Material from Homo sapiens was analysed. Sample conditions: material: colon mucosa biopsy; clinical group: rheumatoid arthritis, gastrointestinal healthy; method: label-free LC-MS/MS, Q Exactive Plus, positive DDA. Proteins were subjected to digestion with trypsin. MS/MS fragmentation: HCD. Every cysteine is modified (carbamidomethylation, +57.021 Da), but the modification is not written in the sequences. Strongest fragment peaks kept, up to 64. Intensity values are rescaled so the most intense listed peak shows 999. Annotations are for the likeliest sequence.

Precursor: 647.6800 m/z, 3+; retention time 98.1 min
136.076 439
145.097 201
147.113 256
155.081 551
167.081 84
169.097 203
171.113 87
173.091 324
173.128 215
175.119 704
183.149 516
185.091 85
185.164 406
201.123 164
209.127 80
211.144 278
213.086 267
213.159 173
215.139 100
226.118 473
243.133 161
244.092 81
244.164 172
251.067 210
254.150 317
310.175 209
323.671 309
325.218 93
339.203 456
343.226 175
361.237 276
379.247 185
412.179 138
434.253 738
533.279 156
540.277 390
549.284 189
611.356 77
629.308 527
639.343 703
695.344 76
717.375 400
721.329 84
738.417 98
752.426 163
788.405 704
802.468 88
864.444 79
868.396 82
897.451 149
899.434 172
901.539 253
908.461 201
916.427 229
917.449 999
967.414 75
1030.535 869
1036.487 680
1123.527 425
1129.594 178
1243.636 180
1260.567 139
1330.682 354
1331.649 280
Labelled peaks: 917.449 = y(8), 1030.535 = y(9), 434.253 = y(3), 175.119 = y(1), 788.405 = y(7), 639.343 = int. PLQSNV, 155.081 = b(2)-H2O, 629.308 = y(5)-NH3, 183.149 = int. PL-CO, 339.203 = int. PLQ, 185.164 = int. VI-CO, 717.375 = y(6), 540.277 = int. PLQSN, 1330.682 = y(12), 173.091 = b(2), 254.150 = b(3)-H2O, 323.671 = y(5)++, 211.144 = int. PL, 213.086 = int. PD, 173.128 = int. TV-CO, 169.097 = int. AP, 145.097 = a(2), 549.284 = y(4), 1243.636 = y(11), 1129.594 = y(10), 213.159 = int. VI, 899.434 = y(8)-H2O, 244.164 = a(3), 201.123 = int. TV, 243.133 = int. IE, 215.139 = int. IE-CO, 185.091 = int. PD-CO
Likeliest peptide: ATVPLQSNVIEAAPDMKR with an M+1 precursor
Estimated probability: 0.90
Molecular formula: C83H142N24O27S; Calculated mass: 1939.0197 Da; Intensity explained: 66%; Bonds covered: 12 of 17; Species: Homo sapiens; Precursor neutral mass: 1940.018 Da (M+1 peak); Order not shown by the fragments: A1-T2, V3-Q6, M16-K17